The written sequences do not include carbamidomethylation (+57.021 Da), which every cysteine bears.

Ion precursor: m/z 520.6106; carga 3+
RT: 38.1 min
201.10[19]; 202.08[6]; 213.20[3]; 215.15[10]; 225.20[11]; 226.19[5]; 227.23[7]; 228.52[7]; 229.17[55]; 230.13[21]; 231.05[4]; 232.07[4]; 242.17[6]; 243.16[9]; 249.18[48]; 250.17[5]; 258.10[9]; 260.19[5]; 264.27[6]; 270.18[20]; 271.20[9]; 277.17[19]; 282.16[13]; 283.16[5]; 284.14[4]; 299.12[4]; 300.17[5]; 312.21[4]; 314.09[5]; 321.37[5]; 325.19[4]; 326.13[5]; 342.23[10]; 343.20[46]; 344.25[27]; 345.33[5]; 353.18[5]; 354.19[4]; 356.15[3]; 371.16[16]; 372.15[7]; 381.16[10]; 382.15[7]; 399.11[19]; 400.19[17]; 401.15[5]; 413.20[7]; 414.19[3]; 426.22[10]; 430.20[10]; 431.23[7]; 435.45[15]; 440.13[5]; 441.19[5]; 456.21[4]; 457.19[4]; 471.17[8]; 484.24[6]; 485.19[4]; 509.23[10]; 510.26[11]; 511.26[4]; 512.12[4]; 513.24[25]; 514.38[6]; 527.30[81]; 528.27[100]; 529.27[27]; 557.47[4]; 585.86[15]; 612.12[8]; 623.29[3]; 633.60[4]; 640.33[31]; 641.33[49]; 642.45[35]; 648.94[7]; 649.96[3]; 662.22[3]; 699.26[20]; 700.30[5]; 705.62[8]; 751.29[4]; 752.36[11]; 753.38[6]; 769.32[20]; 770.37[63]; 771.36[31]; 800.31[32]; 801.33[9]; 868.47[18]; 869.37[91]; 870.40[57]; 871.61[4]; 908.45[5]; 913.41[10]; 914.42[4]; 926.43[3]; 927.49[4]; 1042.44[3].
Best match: YLLGAEITSVSGHGR (prob. 0.90)
Formula: C68H110N20O22; Error: -0.2 ppm; Backbone bonds with an ion: 8 of 14; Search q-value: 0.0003; Source protein: scyllo-inositol 2-dehydrogenase (NAD(+)) (iolX, P40332); Position in protein: 186-200; Protein's organism: Bacillus subtilis; Observed mass: 1558.810 Da; Order not shown by the fragments: Y1-L2, G4-A5, S9-V10, G12-R15
Labelled peaks:
- y4, 426.22
- y5, 513.24
- y7, 699.26
- y8, 800.31
- y9, 913.41
- y9^2+, 457.19
- y10, 1042.44
- y12^2+, 585.86
- b2, 277.17
- b7^2+, 381.16
- a2, 249.18
- y5 isotope, 514.38
- y7 isotope, 700.30
- y8 isotope, 801.33
- y9 isotope, 914.42

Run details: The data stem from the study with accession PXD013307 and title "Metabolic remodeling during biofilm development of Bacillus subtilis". The sample material stems from Bacillus subtilis subsp. subtilis NCIB 3610 = ATCC 6051 = DSM 10. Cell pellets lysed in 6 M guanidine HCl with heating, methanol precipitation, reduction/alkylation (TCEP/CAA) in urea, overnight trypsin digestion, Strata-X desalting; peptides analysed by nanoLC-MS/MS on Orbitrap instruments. Sample conditions: strain: NCIB 3610; material: pellicle biofilm cells; time: 28 h. Digestion enzyme: trypsin. Precursor fragmentation: HCD. Fragment masses are of low resolution, good to about 0.5 m/z.